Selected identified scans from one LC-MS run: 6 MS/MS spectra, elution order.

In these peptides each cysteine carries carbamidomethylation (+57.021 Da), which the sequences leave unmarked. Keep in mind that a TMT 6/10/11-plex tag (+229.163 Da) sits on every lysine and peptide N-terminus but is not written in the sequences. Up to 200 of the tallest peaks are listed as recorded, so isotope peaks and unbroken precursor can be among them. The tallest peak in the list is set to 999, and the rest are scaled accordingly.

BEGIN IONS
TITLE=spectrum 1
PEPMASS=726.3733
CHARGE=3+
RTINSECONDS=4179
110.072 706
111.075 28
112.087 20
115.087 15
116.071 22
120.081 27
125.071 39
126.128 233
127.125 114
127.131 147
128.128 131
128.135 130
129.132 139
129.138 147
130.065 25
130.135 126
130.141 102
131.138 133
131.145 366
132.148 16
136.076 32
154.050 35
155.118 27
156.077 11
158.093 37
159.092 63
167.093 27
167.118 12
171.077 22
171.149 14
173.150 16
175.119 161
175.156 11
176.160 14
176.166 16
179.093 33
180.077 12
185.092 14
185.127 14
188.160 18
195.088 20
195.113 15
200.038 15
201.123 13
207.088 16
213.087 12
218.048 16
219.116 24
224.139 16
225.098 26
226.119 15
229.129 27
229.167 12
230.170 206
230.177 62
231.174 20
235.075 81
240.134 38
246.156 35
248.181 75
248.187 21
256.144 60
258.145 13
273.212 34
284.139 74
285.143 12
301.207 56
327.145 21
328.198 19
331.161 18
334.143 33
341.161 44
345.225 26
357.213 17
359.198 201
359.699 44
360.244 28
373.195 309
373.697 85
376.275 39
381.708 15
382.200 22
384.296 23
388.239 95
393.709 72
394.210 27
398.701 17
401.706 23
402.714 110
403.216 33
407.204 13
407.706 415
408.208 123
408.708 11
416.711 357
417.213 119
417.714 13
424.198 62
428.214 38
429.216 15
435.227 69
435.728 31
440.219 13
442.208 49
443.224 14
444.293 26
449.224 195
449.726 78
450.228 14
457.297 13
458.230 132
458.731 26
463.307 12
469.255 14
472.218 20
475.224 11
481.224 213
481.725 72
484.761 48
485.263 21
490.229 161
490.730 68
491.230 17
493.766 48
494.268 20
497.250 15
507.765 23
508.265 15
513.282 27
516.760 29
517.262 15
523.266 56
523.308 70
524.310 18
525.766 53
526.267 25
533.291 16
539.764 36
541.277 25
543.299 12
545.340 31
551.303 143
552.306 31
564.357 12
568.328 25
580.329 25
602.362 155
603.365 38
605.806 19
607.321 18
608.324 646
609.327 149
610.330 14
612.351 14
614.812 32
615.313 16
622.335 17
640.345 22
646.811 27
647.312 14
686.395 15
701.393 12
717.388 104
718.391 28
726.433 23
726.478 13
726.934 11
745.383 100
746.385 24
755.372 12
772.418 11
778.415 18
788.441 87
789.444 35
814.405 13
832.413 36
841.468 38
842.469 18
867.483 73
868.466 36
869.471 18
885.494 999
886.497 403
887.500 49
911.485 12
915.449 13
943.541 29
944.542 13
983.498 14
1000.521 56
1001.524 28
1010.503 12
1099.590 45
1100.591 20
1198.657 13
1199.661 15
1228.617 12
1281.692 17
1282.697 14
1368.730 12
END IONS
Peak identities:
| m/z | ion |
|---|---|
| 885.494 | y8 |
| 110.072 | Imm-H |
| 608.324 | b4 |
| 407.706 | b6-H2O++ |
| 886.497 | y8 13C |
| 131.145 | reporter |
| 416.711 | b6++ |
| 373.195 | b5++ |
| 126.128 | reporter |
| 481.224 | b7-H2O++ |
| 230.170 | intact tag |
| 175.119 | y1 |
| 490.229 | b7++ |
| 602.362 | y6 |
| 609.327 | b4 13C |
| 129.138 | reporter |
| 127.131 | reporter |
| 551.303 | b3 |
| 129.132 | reporter |
| 131.138 | reporter |
| 128.128 | reporter |
| 128.135 | reporter |
| 130.135 | reporter |
| 408.208 | b6-H2O++ 13C |
| 417.213 | b6++ 13C |
| 127.125 | reporter |
| 717.388 | a5 |
| 130.141 | reporter |
| 745.383 | b5 |
| 388.239 | b2 |
| 788.441 | y7 |
| 373.697 | b5++ 13C |
| 235.075 | SM[Oxidation] internal |
| 284.139 | PW internal |
| 867.483 | y8-H2O |
| 481.725 | b7-H2O++ 13C |
| 523.308 | a3 |
| 490.730 | b7++ 13C |
| 159.092 | Imm-W |
| 256.144 | PW-CO internal |
| 301.207 | b1 |
| 1000.521 | y9 |
| 887.500 | y8 13C2 |
| 442.208 | PWGT internal |
| 1099.590 | y10 |
| 341.161 | PWG internal |
| 240.134 | GTV-H2O internal |
| 603.365 | y6 13C |
| 158.093 | y1-NH3 |
| 868.466 | y8-NH3 |
| 832.413 | b6 |
| 539.764 | b8++ |
| 789.444 | y7 13C |
| 246.156 | y2 |
| 273.212 | a1 |
| 334.143 | SM[Oxidation]V internal |
| 136.076 | Imm-Y |
| 545.340 | y5 |
| 552.306 | b3 13C |
| 360.244 | a2 |
| 111.075 | Imm-H 13C |
| 718.391 | a5 13C |
| 1001.524 | y9 13C |
| 229.129 | y2-NH3 |
| 167.093 | GH-CO internal |
| 646.811 | b10++ |
| 345.225 | y3 |
| 225.098 | HS internal |
| 444.293 | y4 |
| 580.329 | a4 |
| 541.277 | PWGTV internal |
| 746.385 | b5 13C |
| 640.345 | PWGTVV internal |
| 1100.591 | y10 13C |
| 231.174 | intact tag 13C |
| 112.087 | Imm-R-NH3 |
| 195.088 | GH internal |
| 328.198 | y3-NH3 |
| 524.310 | a3 13C |
| 869.471 | y8-NH3 13C |
| 1281.692 | y12-CH4SO |
| 357.213 | GTVV internal |
| 491.230 | b7++ 13C2 |
| 207.088 | HS-H2O internal |
| 132.148 | reporter 13C |
| 533.291 | b3-H2O |
| 1199.661 | y11 13C |
| 185.092 | DP-CO internal |
| 610.330 | b4 13C2 |
| 983.498 | y9-NH3 |
| 1282.697 | y12-CH4SO 13C |
| 647.312 | b10++ 13C |
| 258.145 | GTV internal |
| 814.405 | b6-H2O |
| 1198.657 | y11 |
| 915.449 | b7-CH4SO |
| 201.123 | TV internal |
| 417.714 | b6++ 13C2 |
| 213.087 | DP internal |
| 1228.617 | b10-CH4SO |
| 285.143 | PW internal 13C |
| 1368.730 | y13-CH4SO |
| 408.708 | b6-H2O++ 13C2 |
Plausible peptides: {"ASYGHSM[Oxidation]VVDPWGTVVAR": "confident"}
Error: +2.0 ppm | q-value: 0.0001 | Protein: Deaminated glutathione amidase (NIT1, Q86X76) | Organism: Homo sapiens | Order taken from the database: none

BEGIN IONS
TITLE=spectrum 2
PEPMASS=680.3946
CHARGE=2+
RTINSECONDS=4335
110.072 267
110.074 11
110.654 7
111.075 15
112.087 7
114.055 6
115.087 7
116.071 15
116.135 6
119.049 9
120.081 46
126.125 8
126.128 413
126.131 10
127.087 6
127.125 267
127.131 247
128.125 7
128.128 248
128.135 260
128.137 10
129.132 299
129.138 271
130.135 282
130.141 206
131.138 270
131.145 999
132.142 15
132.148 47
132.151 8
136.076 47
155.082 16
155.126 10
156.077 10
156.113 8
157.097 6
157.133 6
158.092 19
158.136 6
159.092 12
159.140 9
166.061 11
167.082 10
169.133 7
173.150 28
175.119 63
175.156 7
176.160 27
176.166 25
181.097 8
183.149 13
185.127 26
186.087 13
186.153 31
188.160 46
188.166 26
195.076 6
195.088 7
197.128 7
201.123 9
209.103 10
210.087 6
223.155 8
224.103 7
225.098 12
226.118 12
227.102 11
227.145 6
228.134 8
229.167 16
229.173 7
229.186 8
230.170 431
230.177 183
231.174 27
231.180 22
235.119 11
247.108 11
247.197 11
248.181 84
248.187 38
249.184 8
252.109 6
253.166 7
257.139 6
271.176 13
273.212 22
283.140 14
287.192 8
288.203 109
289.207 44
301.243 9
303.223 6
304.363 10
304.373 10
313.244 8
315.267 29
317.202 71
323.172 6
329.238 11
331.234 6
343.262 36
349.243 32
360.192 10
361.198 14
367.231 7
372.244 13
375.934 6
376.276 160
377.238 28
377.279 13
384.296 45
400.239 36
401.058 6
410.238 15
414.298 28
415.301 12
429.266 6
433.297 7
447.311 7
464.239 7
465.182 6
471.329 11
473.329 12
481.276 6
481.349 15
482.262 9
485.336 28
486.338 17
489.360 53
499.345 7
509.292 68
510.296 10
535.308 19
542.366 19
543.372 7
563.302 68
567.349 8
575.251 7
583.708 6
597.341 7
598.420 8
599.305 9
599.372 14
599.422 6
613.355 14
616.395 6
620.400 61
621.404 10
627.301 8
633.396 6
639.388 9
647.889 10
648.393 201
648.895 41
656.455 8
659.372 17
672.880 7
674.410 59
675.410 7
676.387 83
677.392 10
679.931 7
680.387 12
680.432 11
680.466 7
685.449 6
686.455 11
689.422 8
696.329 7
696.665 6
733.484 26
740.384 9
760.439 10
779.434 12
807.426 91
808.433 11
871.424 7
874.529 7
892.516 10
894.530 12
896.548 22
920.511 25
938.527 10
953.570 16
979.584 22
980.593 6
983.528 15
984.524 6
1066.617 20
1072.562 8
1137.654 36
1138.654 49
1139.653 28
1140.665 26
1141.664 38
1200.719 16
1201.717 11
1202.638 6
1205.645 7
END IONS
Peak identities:
| m/z | ion |
|---|---|
| 131.145 | reporter |
| 230.170 | intact tag |
| 126.128 | reporter |
| 129.132 | reporter |
| 130.135 | reporter |
| 129.138 | reporter |
| 131.138 | reporter |
| 127.125 | reporter |
| 128.135 | reporter |
| 128.128 | reporter |
| 127.131 | reporter |
| 130.141 | reporter |
| 648.393 | parent-CH4SO++ |
| 376.276 | y1 |
| 807.426 | b5-CH4SO |
| 676.387 | b4-CH4SO |
| 317.202 | b1 |
| 563.302 | b3-CH4SO |
| 620.400 | y3 |
| 489.360 | y2 |
| 136.076 | Imm-Y |
| 132.148 | reporter 13C |
| 648.895 | parent-CH4SO++ 13C |
| 400.239 | b2-CH4SO |
| 231.174 | intact tag 13C |
| 733.484 | y4 |
| 920.511 | b6-CH4SO |
| 896.548 | y5 |
| 979.584 | y6-CH4SO |
| 132.142 | reporter 13C |
| 377.279 | y1 13C |
| 808.433 | b5-CH4SO 13C |
| 128.137 | reporter |
| 126.131 | reporter |
| 677.392 | b4-CH4SO 13C |
| 621.404 | y3 13C |
| 740.384 | b4 |
| 599.305 | a3 |
| 126.125 | reporter |
| 627.301 | b3 |
| 464.239 | b2 |
| 871.424 | b5 |
| 128.125 | reporter |
| 980.593 | y6-CH4SO 13C |
Plausible peptides: {"SM[Oxidation]YLMIK": "probable"}
Error: +2.9 ppm | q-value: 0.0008 | Protein: Dehydrogenase/reductase SDR family member 6 (BDH2, Q9BUT1) | Organism: Homo sapiens | Order taken from the database: none

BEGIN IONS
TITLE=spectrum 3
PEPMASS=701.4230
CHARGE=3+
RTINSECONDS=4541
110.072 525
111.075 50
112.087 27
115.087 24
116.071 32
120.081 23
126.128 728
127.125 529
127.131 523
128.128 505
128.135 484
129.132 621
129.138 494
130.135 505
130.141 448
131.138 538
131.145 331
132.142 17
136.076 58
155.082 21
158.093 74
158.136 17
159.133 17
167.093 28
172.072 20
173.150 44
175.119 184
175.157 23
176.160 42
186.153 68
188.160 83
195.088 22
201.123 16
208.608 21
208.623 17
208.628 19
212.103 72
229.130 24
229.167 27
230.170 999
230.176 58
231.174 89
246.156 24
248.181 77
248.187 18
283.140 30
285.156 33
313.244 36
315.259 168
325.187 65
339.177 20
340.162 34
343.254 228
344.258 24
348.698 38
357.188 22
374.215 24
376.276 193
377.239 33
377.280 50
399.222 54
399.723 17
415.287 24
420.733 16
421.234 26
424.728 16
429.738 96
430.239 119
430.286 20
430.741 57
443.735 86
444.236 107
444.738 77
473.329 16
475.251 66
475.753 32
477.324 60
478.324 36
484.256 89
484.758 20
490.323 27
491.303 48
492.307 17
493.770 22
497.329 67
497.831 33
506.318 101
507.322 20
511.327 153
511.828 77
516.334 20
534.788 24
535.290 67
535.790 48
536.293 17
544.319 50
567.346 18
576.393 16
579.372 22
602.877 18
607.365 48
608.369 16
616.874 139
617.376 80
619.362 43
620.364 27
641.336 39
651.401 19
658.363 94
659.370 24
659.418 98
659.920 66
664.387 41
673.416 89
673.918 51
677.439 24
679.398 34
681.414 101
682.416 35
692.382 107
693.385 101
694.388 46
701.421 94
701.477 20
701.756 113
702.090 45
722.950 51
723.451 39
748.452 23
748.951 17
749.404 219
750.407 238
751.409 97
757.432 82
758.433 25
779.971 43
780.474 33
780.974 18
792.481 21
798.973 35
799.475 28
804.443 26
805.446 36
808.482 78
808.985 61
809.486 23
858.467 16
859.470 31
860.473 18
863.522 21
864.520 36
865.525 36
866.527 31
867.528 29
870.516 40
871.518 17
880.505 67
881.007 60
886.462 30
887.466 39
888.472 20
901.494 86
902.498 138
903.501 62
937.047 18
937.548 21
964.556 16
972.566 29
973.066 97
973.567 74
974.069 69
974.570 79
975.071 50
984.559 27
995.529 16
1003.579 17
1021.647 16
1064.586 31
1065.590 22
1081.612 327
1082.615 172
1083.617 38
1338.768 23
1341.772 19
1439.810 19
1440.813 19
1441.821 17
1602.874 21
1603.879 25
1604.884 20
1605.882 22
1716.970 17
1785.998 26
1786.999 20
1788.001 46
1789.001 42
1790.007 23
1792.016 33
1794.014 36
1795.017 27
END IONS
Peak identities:
| m/z | ion |
|---|---|
| 230.170 | intact tag |
| 126.128 | reporter |
| 129.132 | reporter |
| 131.138 | reporter |
| 127.125 | reporter |
| 127.131 | reporter |
| 128.128 | reporter |
| 130.135 | reporter |
| 129.138 | reporter |
| 128.135 | reporter |
| 130.141 | reporter |
| 131.145 | reporter |
| 1081.612 | y10 |
| 343.254 | b1 |
| 175.119 | y1 |
| 1082.615 | y10 13C |
| 315.259 | a1 |
| 511.327 | b5++ |
| 616.874 | b7++ |
| 701.756 | parent+++ 13C |
| 506.318 | b2 |
| 701.421 | parent+++ |
| 658.363 | y6 |
| 673.416 | b8++ |
| 231.174 | intact tag 13C |
| 757.432 | y7 |
| 617.376 | b7++ 13C |
| 808.482 | b11++ |
| 511.828 | b5++ 13C |
| 158.093 | y1-NH3 |
| 880.505 | y14++ |
| 325.187 | PNL internal |
| 808.985 | b11++ 13C |
| 881.007 | y14++ 13C |
| 136.076 | Imm-Y |
| 722.950 | b9++ |
| 673.918 | b8++ 13C |
| 544.319 | y5 |
| 607.365 | b3 |
| 702.090 | parent+++ 13C2 |
| 779.971 | b10++ |
| 664.387 | b4 |
| 870.516 | y8 |
| 723.451 | b9++ 13C |
| 641.336 | y6-NH3 |
| 1083.617 | y10 13C2 |
| 798.973 | y13++ |
| 679.398 | YTGK internal |
| 780.474 | b10++ 13C |
| 285.156 | NGL internal |
| 1064.586 | y10-NH3 |
| 799.475 | y13++ 13C |
| 112.087 | Imm-R-NH3 |
| 984.559 | y9 |
| 758.433 | y7 13C |
| 374.215 | y3 |
| 659.370 | y6 13C |
| 246.156 | y2 |
| 344.258 | b1 13C |
| 229.130 | y2-NH3 |
| 809.486 | b11++ 13C2 |
| 748.452 | y12++ |
| 1065.590 | y10-NH3 13C |
| 579.372 | a3 |
| 357.188 | y3-NH3 |
| 516.334 | TGK internal |
| 507.322 | b2 13C |
| 780.974 | b10++ 13C2 |
| 748.951 | y12++ 13C |
| 132.142 | reporter 13C |
| 871.518 | y8 13C |
| 1021.647 | b5 |
| 608.369 | b3 13C |
Plausible peptides: {"LYTGKPNLVNGLQAR": "confident"}
Error: +2.8 ppm | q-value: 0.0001 | Protein: Ergosterol biosynthetic protein 28 homolog (ERG28, Q9UKR5) | Organism: Homo sapiens | Order taken from the database: none

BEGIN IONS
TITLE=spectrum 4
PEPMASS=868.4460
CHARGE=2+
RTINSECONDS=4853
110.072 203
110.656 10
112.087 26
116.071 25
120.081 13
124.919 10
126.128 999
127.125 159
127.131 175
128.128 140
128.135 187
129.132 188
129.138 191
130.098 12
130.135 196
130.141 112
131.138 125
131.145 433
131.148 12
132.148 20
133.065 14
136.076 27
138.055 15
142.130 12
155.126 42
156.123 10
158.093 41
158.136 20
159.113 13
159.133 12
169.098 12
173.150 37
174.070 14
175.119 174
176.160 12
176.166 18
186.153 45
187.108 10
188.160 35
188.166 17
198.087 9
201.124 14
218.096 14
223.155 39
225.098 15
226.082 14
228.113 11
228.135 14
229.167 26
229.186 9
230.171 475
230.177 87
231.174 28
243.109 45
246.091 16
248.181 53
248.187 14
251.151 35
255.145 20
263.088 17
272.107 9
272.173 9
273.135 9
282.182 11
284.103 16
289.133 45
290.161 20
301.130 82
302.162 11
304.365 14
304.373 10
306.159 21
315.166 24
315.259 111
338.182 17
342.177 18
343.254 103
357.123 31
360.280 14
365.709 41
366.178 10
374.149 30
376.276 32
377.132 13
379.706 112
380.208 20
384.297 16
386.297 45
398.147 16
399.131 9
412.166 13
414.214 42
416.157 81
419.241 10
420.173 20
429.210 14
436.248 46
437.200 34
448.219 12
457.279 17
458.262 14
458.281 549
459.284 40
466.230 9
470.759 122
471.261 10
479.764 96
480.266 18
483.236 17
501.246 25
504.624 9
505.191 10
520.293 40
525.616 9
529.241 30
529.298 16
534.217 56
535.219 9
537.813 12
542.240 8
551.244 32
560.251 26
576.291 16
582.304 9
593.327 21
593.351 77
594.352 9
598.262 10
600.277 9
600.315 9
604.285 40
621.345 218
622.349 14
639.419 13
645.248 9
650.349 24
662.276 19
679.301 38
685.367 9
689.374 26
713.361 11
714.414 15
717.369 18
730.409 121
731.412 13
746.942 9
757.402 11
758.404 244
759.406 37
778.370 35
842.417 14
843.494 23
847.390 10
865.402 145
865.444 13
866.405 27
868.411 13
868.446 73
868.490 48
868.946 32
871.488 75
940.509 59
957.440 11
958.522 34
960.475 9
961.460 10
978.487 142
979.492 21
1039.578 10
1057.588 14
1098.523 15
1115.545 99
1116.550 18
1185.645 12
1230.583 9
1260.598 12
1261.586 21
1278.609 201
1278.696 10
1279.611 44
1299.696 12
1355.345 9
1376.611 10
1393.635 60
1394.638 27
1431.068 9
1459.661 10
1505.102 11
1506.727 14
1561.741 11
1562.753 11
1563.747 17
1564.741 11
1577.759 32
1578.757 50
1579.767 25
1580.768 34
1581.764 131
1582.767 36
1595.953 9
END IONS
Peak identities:
| m/z | ion |
|---|---|
| 126.128 | reporter |
| 458.281 | b2 |
| 230.171 | intact tag |
| 131.145 | reporter |
| 758.404 | b4 |
| 621.345 | b3 |
| 110.072 | Imm-H |
| 1278.609 | y10 |
| 130.135 | reporter |
| 129.138 | reporter |
| 129.132 | reporter |
| 128.135 | reporter |
| 127.131 | reporter |
| 175.119 | y1 |
| 127.125 | reporter |
| 865.402 | y7 |
| 978.487 | y8 |
| 128.128 | reporter |
| 131.138 | reporter |
| 470.759 | b6-H2O++ |
| 730.409 | a4 |
| 130.141 | reporter |
| 315.259 | a1 |
| 343.254 | b1 |
| 1115.545 | y9 |
| 479.764 | b6++ |
| 301.130 | YH internal |
| 416.157 | DYH internal |
| 593.351 | a3 |
| 871.488 | b5 |
| 868.446 | parent++ |
| 1393.635 | y11 |
| 940.509 | b6-H2O |
| 534.217 | y4-NH3 |
| 243.109 | QN internal |
| 289.133 | y2-NH3 |
| 1279.611 | y10 13C |
| 414.214 | YHI internal |
| 158.093 | y1-NH3 |
| 520.293 | b7-H2O++ |
| 459.284 | b2 13C |
| 223.155 | HI-CO internal |
| 679.301 | y5 |
| 759.406 | b4 13C |
| 778.370 | y6 |
| 251.151 | HI internal |
| 437.200 | y3 |
| 958.522 | b6 |
| 551.244 | y4 |
| 868.946 | parent++ 13C |
| 374.149 | QNM internal |
| 529.241 | DYHI internal |
| 231.174 | intact tag 13C |
| 866.405 | y7 13C |
| 136.076 | Imm-Y |
| 1394.638 | y11 13C |
| 112.087 | Imm-R-NH3 |
| 501.246 | YHIS internal |
| 650.349 | b9++ |
| 315.166 | SVQ internal |
| 843.494 | a5 |
| 593.327 | b8++ |
| 306.159 | y2 |
| 1261.586 | y10-NH3 |
| 979.492 | y8 13C |
| 420.173 | y3-NH3 |
| 132.148 | reporter 13C |
| 662.276 | y5-NH3 |
| 342.177 | VQN internal |
| 480.266 | b6++ 13C |
| 1116.550 | y9 13C |
| 338.182 | HIS internal |
| 263.088 | MM internal |
| 246.091 | NM internal |
| 529.298 | b7++ |
| 1098.523 | y9-NH3 |
| 228.135 | VQ internal |
| 622.349 | b3 13C |
| 429.210 | SVQN internal |
| 1057.588 | b7 |
| 201.124 | IS internal |
| 218.096 | NM-CO internal |
| 159.113 | SV-CO internal |
| 731.412 | a4 13C |
| 377.132 | NMM internal |
| 1260.598 | y10-H2O |
| 131.148 | reporter |
| 1299.696 | b9 |
| 169.098 | SV-H2O internal |
| 1185.645 | b8 |
| 1376.611 | y11-NH3 |
| 187.108 | SV internal |
| 505.191 | QNMM internal |
| 961.460 | y8-NH3 |
| 471.261 | b6-H2O++ 13C |
| 847.390 | y7-H2O |
| 1039.578 | b7-H2O |
| 960.475 | y8-H2O |
| 594.352 | a3 13C |
| 273.135 | YH-CO internal |
| 535.219 | y4-NH3 13C |
Plausible peptides: {"LDYHISVQNMMR": "confident"}
Error: +1.5 ppm | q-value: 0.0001 | Protein: ATP synthase peripheral stalk subunit b, mitochondrial (ATP5PB, P24539) | Organism: Homo sapiens | Order taken from the database: none

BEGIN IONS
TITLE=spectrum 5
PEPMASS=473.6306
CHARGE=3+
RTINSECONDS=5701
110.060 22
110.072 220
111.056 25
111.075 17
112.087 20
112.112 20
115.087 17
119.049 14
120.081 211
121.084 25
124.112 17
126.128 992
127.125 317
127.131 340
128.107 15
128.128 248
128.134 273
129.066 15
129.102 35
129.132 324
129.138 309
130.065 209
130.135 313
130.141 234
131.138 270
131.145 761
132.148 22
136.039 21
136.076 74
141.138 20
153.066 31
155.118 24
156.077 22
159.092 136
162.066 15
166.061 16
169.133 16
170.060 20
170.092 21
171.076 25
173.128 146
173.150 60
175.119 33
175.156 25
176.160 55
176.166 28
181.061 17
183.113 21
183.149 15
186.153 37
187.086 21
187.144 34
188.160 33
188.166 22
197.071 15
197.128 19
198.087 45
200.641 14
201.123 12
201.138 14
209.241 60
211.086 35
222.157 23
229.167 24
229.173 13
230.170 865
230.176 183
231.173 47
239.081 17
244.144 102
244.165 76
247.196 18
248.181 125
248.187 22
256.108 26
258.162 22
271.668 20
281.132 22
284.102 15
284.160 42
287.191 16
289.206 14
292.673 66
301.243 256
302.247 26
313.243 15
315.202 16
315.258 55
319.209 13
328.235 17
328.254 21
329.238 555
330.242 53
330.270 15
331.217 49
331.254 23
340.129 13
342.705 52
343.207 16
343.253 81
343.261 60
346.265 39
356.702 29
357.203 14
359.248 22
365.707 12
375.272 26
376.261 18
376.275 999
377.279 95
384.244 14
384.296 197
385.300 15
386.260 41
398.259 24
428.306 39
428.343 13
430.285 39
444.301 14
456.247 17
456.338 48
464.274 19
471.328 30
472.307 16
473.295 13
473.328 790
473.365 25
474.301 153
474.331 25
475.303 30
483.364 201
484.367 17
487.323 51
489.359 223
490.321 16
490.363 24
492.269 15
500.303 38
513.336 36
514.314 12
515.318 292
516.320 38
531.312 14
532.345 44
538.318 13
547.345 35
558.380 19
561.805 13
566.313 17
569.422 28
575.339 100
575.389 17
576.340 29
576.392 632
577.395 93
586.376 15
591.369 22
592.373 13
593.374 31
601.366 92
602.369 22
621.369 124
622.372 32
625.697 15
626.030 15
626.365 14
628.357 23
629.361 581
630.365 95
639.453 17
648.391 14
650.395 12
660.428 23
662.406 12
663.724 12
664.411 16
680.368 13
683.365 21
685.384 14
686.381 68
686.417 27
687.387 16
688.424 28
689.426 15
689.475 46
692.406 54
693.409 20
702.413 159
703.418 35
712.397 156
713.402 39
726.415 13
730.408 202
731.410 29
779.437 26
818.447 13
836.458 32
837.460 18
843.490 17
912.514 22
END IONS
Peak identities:
| m/z | ion |
|---|---|
| 376.275 | y1 |
| 126.128 | reporter |
| 230.170 | intact tag |
| 131.145 | reporter |
| 576.392 | y3 |
| 629.361 | b3 |
| 329.238 | b1 |
| 127.131 | reporter |
| 129.132 | reporter |
| 127.125 | reporter |
| 130.135 | reporter |
| 129.138 | reporter |
| 515.318 | b2 |
| 128.134 | reporter |
| 131.138 | reporter |
| 301.243 | a1 |
| 128.128 | reporter |
| 130.141 | reporter |
| 489.359 | y2 |
| 730.408 | b4 |
| 702.413 | a4 |
| 712.397 | b4-H2O |
| 173.128 | LS-CO internal |
| 159.092 | Imm-W |
| 630.365 | b3 13C |
| 377.279 | y1 13C |
| 577.395 | y3 13C |
| 601.366 | a3 |
| 330.242 | b1 13C |
| 487.323 | a2 |
| 231.173 | intact tag 13C |
| 689.475 | y4 |
| 713.402 | b4-H2O 13C |
| 516.320 | b2 13C |
| 703.418 | a4 13C |
| 731.410 | b4 13C |
| 302.247 | a1 13C |
| 490.363 | y2 13C |
| 602.369 | a3 13C |
| 132.148 | reporter 13C |
| 912.514 | b6-H2O |
| 359.248 | y1-NH3 |
| 183.113 | LS-H2O internal |
| 558.380 | y3-H2O |
| 843.490 | b5 |
| 201.123 | LS internal |
Plausible peptides: {"VWNTLSIK": "confident"}
Error: +0.1 ppm | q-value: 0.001 | Protein: Gem-associated protein 5 (GEMIN5, Q8TEQ6) | Organism: Homo sapiens | Order taken from the database: none

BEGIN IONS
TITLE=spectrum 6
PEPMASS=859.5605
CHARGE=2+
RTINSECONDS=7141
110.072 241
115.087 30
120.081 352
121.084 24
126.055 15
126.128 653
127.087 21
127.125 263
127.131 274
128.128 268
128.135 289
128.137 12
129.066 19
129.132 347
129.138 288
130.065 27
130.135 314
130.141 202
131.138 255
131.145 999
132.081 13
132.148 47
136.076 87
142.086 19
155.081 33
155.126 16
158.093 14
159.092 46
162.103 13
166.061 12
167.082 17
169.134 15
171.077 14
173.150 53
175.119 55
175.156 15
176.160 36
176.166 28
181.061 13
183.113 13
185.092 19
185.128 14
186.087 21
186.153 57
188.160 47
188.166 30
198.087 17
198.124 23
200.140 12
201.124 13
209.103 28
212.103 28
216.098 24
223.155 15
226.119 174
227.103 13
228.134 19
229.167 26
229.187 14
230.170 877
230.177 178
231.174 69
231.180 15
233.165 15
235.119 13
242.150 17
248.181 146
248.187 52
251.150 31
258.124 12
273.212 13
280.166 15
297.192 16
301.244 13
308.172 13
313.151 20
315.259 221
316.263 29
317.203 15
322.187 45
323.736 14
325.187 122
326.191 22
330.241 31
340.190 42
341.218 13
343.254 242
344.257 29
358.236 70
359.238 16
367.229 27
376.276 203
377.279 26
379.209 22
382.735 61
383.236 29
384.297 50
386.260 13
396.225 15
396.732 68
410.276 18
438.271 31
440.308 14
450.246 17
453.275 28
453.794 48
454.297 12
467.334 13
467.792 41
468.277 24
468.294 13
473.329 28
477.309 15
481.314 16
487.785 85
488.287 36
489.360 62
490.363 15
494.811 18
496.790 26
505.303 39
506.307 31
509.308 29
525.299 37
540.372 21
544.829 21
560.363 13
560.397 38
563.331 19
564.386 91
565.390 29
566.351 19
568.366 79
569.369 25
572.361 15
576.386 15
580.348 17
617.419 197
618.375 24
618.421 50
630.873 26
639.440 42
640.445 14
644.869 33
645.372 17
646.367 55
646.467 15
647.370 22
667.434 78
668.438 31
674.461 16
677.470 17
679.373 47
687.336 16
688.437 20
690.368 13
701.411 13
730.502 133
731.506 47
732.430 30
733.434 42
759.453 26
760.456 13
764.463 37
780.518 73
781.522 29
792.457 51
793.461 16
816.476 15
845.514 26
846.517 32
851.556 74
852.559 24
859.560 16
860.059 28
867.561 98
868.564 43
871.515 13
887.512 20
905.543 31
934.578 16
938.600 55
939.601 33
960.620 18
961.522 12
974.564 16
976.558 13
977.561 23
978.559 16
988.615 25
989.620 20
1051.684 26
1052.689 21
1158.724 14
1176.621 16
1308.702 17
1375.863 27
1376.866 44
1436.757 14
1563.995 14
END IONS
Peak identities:
| m/z | ion |
|---|---|
| 131.145 | reporter |
| 230.170 | intact tag |
| 126.128 | reporter |
| 129.132 | reporter |
| 130.135 | reporter |
| 128.135 | reporter |
| 129.138 | reporter |
| 127.131 | reporter |
| 128.128 | reporter |
| 127.125 | reporter |
| 131.138 | reporter |
| 343.254 | b1 |
| 110.072 | Imm-H |
| 315.259 | a1 |
| 376.276 | y1 |
| 130.141 | reporter |
| 617.419 | y4 |
| 730.502 | y5 |
| 325.187 | PQV internal |
| 867.561 | y6 |
| 568.366 | b3 |
| 667.434 | b4 |
| 851.556 | b6 |
| 780.518 | b5 |
| 231.174 | intact tag 13C |
| 489.360 | y2 |
| 646.367 | PQVLAH internal |
| 938.600 | y7 |
| 618.421 | y4 13C |
| 731.506 | y5 13C |
| 132.148 | reporter 13C |
| 322.187 | LAH internal |
| 1376.866 | y11 13C |
| 868.564 | y6 13C |
| 639.440 | a4 |
| 560.397 | y3 |
| 939.601 | y7 13C |
| 438.271 | PQVL internal |
| 668.438 | b4 13C |
| 316.263 | a1 13C |
| 344.257 | b1 13C |
| 509.308 | PQVLA internal |
| 781.522 | b5 13C |
| 860.059 | parent++ 13C |
| 1375.863 | y11 |
| 1051.684 | y8 |
| 377.279 | y1 13C |
| 569.369 | b3 13C |
| 988.615 | b7 |
| 852.559 | b6 13C |
| 326.191 | PQV internal 13C |
| 647.370 | PQVLAH internal 13C |
| 379.209 | AHLG internal |
| 1052.689 | y8 13C |
| 540.372 | a3 |
| 989.620 | b7 13C |
| 688.437 | y11++ |
| 494.811 | b7++ |
| 960.620 | a7 |
| 242.150 | LGA internal |
| 859.560 | parent++ |
| 490.363 | y2 13C |
| 640.445 | a4 13C |
| 1158.724 | b9 |
| 440.308 | b2 |
| 308.172 | HLG internal |
| 341.218 | QVL internal |
| 128.137 | reporter |
Plausible peptides: {"LPQVLAHLGALK": "confident"}
Error: +2.6 ppm | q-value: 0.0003 | Protein: Queuosine 5'-phosphate N-glycosylase/hydrolase (QNG1, Q5T6V5) | Organism: Homo sapiens | Order taken from the database: none

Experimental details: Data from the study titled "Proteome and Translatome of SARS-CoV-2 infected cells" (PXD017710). Species: Homo sapiens. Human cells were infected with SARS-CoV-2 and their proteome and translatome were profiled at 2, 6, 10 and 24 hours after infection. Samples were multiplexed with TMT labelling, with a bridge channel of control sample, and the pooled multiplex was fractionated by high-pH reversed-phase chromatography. Sample conditions: run type: fraction series; material: cells; fraction: 8. The protease here was trypsin. Acquired on Q Exactive HF with HCD.